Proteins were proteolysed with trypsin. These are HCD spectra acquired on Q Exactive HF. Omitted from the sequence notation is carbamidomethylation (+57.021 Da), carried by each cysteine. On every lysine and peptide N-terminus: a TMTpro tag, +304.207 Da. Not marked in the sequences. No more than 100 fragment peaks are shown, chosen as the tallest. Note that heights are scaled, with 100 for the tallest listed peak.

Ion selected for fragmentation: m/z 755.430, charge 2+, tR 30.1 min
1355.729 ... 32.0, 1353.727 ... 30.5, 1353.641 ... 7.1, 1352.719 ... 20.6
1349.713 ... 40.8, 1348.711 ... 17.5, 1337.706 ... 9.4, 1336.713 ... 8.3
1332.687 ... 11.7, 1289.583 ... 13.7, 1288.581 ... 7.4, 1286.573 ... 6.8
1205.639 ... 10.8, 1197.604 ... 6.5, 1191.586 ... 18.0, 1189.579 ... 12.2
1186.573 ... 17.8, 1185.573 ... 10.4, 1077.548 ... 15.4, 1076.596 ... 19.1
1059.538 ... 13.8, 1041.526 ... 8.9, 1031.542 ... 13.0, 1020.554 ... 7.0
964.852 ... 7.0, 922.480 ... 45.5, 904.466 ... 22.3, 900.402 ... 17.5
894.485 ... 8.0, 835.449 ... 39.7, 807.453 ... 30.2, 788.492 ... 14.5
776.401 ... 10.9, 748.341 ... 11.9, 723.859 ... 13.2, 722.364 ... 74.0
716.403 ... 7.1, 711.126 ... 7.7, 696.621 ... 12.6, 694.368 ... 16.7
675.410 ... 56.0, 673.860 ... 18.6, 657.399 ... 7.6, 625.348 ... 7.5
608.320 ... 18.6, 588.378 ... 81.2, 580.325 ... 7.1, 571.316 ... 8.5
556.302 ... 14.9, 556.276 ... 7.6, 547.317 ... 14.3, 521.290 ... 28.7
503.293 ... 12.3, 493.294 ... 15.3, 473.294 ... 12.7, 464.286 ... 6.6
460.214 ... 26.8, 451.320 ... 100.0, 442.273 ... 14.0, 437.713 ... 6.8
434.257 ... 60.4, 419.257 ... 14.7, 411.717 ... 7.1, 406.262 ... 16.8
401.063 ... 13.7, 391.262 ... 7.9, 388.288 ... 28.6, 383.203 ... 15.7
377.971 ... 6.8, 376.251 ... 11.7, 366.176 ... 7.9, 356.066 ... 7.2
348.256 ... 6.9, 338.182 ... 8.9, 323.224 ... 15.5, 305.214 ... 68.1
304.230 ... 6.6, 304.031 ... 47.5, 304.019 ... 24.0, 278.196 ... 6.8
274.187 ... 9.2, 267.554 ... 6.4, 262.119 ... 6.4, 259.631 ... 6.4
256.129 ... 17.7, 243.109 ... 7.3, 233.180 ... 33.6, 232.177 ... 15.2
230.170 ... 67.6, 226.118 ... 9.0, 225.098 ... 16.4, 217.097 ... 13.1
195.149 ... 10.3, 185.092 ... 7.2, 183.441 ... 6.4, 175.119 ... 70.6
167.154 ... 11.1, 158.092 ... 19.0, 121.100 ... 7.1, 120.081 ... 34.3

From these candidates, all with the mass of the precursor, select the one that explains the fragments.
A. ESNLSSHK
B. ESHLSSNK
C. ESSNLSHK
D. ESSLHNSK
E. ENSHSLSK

C, i.e. ESSNLSHK. Number of matched b and y ions: 9 for A, 5 for B, 12 for C, 6 for D and 4 for E.

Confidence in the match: confident, 99%
Identified fragments: y1 +K 451.32 | y2 +H 588.38 | y3 +S 675.41 | y4 +L 788.49 | y7 +SSN 1076.60 | b1 +E 434.26 | b2 +S 521.29 | b3 +S 608.32 | b4 +N 722.36 | b5 +L 835.45 | b6 +S 922.48 | b7 +H 1059.54 | y3-H2O 657.40 | b6-H2O 904.47 | b7-H2O 1041.53 | a1 406.26 | a2 493.29 | a3 580.33 | a4 694.37 | a5 807.45 | a6 894.49 | a7 1031.54 | int. LSH 338.18 | cleaved tag 305.21